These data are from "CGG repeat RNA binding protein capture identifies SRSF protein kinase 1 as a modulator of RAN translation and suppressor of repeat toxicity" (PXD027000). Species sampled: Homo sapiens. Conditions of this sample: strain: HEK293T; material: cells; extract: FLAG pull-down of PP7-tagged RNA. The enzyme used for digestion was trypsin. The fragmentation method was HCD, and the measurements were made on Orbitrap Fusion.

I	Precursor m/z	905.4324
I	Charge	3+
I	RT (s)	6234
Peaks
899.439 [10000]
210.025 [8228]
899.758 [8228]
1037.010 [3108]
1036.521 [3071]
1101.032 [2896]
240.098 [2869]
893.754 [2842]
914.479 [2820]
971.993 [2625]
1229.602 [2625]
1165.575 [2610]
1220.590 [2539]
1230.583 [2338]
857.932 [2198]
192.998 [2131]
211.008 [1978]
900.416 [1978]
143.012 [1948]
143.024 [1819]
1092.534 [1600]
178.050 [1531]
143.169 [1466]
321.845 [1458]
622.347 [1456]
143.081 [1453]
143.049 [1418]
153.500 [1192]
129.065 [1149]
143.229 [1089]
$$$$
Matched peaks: [(622.347, "y12++"), (857.932, "y16++"), (914.479, "y17++"), (971.993, "y18++"), (1036.521, "y19++"), (1101.032, "y20++"), (1165.575, "y21++"), (1229.602, "y22++"), (1092.534, "y20-NH3++"), (1220.590, "y22-H2O++"), (240.098, "b2-NH3"), (899.439, "parent-H2O+++"), (899.758, "parent-NH3+++")]
Potential peptides:
  QQQEEEDLNLEDR(+6.02)GEETVLGGGTR(+6.02), very likely
Formula: C96[13C]12H176N34O47 | Precursor error: -2.8 ppm | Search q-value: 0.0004 | Protein match: G patch domain-containing protein 4 (GPATCH4, Q5T3I0) | Position in protein: 340-363 | Neutral mass: 2713.275 Da